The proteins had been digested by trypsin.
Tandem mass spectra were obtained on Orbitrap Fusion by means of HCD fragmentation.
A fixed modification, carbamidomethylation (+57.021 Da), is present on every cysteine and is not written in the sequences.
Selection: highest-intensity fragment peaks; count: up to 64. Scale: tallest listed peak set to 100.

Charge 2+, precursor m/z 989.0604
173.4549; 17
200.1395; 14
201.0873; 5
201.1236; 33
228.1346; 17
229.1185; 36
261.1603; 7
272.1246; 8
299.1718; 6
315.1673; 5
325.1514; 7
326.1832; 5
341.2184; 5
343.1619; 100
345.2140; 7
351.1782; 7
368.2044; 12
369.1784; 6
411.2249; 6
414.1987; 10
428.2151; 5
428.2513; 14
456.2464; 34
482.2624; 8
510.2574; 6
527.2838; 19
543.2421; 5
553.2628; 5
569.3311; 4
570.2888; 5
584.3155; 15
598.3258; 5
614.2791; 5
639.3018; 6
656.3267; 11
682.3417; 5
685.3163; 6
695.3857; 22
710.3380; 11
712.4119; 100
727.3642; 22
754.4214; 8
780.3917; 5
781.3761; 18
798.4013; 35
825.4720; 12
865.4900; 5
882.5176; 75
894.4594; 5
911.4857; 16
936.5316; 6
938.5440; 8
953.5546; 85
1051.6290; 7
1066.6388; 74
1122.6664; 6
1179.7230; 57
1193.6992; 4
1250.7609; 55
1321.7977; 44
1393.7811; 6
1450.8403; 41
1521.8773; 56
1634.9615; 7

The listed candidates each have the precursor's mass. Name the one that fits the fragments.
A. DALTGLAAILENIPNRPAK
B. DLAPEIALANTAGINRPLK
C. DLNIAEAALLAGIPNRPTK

Candidate C: DLNIAEAALLAGIPNRPTK.

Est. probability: 0.99
Marked peaks: 200.1395 internal-LN-CO, 201.0873 internal-AE, 201.1236 a2, 228.1346 internal-LN, 229.1185 b2, 272.1246 internal-AEA, 299.1718 internal-NIA, 315.1673 a3, 325.1514 b3-H2O, 341.2184 internal-LNI, 343.1619 b3, 345.2140 y3, 368.2044 internal-PNR, 428.2151 internal-NIAE, 428.2513 a4, 456.2464 b4, 510.2574 b5-NH3, 527.2838 b5, 598.3258 y5-NH3, 639.3018 b6-NH3, 656.3267 b6, 695.3857 y6-NH3, 710.3380 b7-NH3, 712.4119 y6, 727.3642 b7, 780.3917 b8-H2O, 781.3761 b8-NH3, 798.4013 b8, 865.4900 b17++, 882.5176 y8, 894.4594 b9-NH3, 911.4857 b9, 936.5316 y9-NH3, 953.5546 y9, 1066.6388 y10, 1179.7230 y11, 1250.7609 y12, 1321.7977 y13, 1450.8403 y14, 1521.8773 y15, 1634.9615 y16